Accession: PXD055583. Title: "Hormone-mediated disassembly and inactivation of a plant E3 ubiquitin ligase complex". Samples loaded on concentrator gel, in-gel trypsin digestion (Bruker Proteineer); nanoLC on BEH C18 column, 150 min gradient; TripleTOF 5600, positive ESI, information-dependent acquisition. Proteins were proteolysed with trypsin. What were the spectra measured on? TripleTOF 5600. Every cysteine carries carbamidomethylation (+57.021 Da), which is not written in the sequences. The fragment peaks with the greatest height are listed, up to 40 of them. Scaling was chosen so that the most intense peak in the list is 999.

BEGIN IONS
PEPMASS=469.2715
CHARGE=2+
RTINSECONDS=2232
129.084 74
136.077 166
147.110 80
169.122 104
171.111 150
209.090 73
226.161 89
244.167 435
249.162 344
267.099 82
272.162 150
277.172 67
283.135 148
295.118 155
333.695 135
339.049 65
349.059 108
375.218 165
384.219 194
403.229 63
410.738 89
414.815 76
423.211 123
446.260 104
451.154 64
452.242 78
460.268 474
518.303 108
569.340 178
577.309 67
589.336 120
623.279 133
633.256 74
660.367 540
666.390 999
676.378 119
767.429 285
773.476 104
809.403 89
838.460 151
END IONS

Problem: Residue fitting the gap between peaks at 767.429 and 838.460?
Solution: Peak-to-peak difference 71.031; matches alanine (A), residue mass 71.037.

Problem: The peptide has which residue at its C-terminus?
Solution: Lysine, written K.

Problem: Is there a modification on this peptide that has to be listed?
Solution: No, none.

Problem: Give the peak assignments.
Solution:
244.167 → y2
569.340 → y5
666.390 → y6
333.695 → y6++
767.429 → y7
384.219 → y7++
838.460 → y8
171.111 → b2
272.162 → b3
452.242 → y4-H2O
375.218 → y7-H2O++
410.738 → y8-H2O++
676.378 → b7-H2O
460.268 → precursor-H2O++

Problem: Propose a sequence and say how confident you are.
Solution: VATPVPEPK (fairly high)

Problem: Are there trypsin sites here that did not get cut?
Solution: There are none.

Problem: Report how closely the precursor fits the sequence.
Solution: Error in ppm: +0.4 (calculated m/z 469.2713).